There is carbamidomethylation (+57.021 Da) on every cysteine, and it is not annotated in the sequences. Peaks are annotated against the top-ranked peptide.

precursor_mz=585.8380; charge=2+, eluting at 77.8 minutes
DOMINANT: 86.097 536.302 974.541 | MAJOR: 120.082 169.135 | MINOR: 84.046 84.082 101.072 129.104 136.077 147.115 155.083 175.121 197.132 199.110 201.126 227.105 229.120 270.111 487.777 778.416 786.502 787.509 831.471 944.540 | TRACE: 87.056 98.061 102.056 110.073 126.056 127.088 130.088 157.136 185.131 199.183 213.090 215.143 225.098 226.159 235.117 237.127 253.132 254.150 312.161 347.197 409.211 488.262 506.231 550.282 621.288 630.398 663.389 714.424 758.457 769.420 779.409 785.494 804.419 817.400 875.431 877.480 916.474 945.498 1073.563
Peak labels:
- 175.121: y1
- 663.389: y5
- 778.416: y6
- 877.480: y7
- 974.541: y8
- 487.777: y8^2
- 536.302: y9^2
- 197.132: b2
- 169.135: a2
- 201.126: internal-DI-CO
- 229.120: internal-DI
- 312.161: internal-PVD
- 409.211: internal-PPVD
- 84.046: imm(E-H2O)
- 86.097: imm(L/I)
- 102.056: imm(E)
- 120.082: imm(F)
First choice: VPPVDIVFER
Estimated confidence: confident
Also possible: -
Modified residues: none
Molecular formula: C55H87N13O15
Mass error: +14.5 ppm
Cleavages seen: 6 of 9
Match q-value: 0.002
Taxon: Homo sapiens
Residues whose order the peaks leave open: I6-E9

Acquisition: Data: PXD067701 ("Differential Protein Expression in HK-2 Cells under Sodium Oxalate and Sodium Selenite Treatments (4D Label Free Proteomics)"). The sample material stems from Homo sapiens. For digestion, trypsin was used. Mass spectrometer Q Exactive, fragmentation HCD.